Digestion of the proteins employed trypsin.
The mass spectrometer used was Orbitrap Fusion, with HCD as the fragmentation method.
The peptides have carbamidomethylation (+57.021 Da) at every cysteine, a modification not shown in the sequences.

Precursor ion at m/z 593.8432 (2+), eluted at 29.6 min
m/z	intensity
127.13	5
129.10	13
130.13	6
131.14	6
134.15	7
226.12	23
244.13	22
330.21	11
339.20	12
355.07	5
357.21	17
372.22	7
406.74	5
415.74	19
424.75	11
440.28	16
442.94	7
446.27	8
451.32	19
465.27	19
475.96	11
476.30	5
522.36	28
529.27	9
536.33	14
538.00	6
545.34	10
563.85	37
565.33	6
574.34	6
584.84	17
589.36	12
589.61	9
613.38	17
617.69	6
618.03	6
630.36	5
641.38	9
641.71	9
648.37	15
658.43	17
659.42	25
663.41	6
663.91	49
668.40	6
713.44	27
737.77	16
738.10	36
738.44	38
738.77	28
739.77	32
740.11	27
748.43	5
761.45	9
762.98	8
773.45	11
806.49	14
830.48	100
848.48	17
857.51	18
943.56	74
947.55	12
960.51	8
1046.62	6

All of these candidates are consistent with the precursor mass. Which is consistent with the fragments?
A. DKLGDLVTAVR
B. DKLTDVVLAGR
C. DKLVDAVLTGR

Answer A: DKLGDLVTAVR. Looking at matched b and y ions, we get 11 for A, 6 for B and 8 for C.

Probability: 99%
Peak identities:
| m/z | ion |
|---|---|
| 226.12 | b2-H2O |
| 244.13 | b2 |
| 339.20 | b3-H2O |
| 357.21 | b3 |
| 406.74 | y8-H2O²⁺ |
| 415.74 | y8²⁺ |
| 446.27 | y4 |
| 529.27 | b5 |
| 536.33 | y10²⁺ |
| 545.34 | y5 |
| 584.84 | p-H2O²⁺ |
| 658.43 | y6 |
| 773.45 | y7 |
| 830.48 | y8 |
| 943.56 | y9 |